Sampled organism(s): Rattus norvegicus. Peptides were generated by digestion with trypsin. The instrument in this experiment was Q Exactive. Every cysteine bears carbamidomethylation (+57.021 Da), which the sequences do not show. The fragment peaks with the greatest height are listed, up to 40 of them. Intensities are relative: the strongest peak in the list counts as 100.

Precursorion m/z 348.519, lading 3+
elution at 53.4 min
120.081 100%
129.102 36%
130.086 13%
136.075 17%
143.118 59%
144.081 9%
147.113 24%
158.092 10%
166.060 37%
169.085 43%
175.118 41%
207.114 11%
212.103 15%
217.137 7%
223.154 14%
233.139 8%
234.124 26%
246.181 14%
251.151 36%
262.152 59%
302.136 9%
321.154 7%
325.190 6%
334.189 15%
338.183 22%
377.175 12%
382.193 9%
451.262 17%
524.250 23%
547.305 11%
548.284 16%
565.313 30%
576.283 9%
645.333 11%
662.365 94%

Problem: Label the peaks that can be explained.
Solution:
136.075: imm Y
158.092: y1-NH3
175.118: y1
217.137: a2
321.154: y2-NH3
325.190: PNL internal
338.183: y2
382.193: b3
451.262: y3
548.284: y4-NH3
565.313: y4
645.333: y5-NH3
662.365: y5

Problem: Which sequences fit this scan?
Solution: MIHPNLYR, probability 99%

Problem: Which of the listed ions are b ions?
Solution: b3.

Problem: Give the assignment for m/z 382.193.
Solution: Peak at m/z 382.193, assigned b3: the first 3 residues (MIH), charge 1+.